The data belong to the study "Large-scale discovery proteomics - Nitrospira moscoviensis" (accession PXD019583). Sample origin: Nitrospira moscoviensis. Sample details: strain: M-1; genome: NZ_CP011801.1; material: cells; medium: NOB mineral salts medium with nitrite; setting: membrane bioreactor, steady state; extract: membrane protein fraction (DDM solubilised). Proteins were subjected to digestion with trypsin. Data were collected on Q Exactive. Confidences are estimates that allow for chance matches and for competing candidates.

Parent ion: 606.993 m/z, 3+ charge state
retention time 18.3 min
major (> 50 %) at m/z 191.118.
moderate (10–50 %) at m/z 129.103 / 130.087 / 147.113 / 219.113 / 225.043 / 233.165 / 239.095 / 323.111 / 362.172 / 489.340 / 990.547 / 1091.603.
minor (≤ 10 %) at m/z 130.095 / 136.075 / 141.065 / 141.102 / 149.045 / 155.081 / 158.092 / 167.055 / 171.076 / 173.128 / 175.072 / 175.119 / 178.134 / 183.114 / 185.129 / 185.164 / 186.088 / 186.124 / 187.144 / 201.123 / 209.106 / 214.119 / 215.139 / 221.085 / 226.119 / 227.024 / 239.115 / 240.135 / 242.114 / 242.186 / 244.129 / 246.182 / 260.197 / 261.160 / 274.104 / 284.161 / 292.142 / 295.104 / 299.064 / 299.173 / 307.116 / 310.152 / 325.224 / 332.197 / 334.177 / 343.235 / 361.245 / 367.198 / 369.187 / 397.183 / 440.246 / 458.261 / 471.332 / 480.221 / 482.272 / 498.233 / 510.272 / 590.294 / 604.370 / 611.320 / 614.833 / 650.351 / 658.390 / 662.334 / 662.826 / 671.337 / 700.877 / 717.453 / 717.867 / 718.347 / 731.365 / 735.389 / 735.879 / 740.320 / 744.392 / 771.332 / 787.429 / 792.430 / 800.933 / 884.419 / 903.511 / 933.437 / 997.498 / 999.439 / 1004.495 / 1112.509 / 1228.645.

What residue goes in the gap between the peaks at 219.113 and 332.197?
Observed 113.084, residue mass 113.084, matched to leucine or isoleucine (L/I).

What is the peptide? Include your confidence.
AFLSTAHTSADIDKTIK
Certainty: 99%

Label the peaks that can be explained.
y1-H2O+ at 129.103, y1-NH3+ at 130.087, y1+ at 147.113, int. LS-CO at 173.128, int. LS-H2O at 183.114, int. TI-CO at 187.144, a2+ at 191.118, int. LS at 201.123, int. AH at 209.106, int. TI at 215.139, b2+ at 219.113, int. FL-CO at 233.165, int. HT at 239.115, y2-H2O+ at 242.186, int. DK at 244.129, y2+ at 260.197, int. FL at 261.160, int. SAD at 274.104, int. TAH-H2O at 292.142, int. TAH at 310.152, b3+ at 332.197, y3-H2O+ at 343.235, y3+ at 361.245, int. STAH at 397.183, int. IDKT at 458.261, y4-H2O+ at 471.332, y4+ at 489.340, y5+ at 604.370, y11++ at 614.833, y12++ at 650.351, y13++ at 700.877, y6+ at 717.453, y14-H2O++ at 735.389, y14-NH3++ at 735.879, y14++ at 744.392, y15++ at 800.933, y8+ at 903.511, y9+ at 990.547, y10+ at 1091.603, y11+ at 1228.645

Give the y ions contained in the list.
y1, y2, y3, y4, y5, y6, y8, y9, y10, y11, y12, y13, y14 and y15.

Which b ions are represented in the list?
b2 and b3.

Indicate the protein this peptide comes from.
Glutamate-1-semialdehyde 2,1-aminomutase (hemL, A0A0K2GJ57), residues 402 to 418.

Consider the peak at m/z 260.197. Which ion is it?
Ion y2+ is the peak at m/z 260.197: the last 2 residues (IK), charge 1+.